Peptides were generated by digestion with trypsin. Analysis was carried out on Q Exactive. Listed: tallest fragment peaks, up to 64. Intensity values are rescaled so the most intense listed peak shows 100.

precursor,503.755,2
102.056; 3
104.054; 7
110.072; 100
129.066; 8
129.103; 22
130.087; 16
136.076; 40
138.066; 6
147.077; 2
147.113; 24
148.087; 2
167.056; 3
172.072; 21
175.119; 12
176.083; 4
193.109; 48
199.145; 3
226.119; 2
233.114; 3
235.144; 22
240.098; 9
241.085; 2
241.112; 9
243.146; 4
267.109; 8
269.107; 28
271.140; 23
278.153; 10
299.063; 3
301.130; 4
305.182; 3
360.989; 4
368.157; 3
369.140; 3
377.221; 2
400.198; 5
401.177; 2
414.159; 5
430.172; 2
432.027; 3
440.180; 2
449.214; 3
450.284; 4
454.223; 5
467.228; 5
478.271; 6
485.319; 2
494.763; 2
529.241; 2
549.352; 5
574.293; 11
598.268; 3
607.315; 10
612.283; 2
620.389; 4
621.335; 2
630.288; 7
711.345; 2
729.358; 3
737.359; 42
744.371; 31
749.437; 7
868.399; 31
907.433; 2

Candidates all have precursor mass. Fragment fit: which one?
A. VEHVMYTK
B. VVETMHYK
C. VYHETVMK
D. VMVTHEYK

Answer C: VYHETVMK.

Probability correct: 99%
Assigned peaks: 102.06 is immonium E | 104.05 is immonium M | 110.07 is immonium H | 129.10 is y1-H2O | 130.09 is y1-NH3 | 136.08 is immonium Y | 147.11 is y1 | 235.14 is a2 | 267.11 is internal HE | 278.15 is y2 | 301.13 is internal YH | 368.16 is internal HET | 377.22 is y3 | 400.20 is b3 | 430.17 is internal YHE | 454.22 is y7²⁺ | 467.23 is internal HETV | 478.27 is y4 | 529.24 is b4 | 607.32 is y5 | 612.28 is b5-H2O | 630.29 is b5 | 711.35 is b6-H2O | 729.36 is b6 | 744.37 is y6 | 907.43 is y7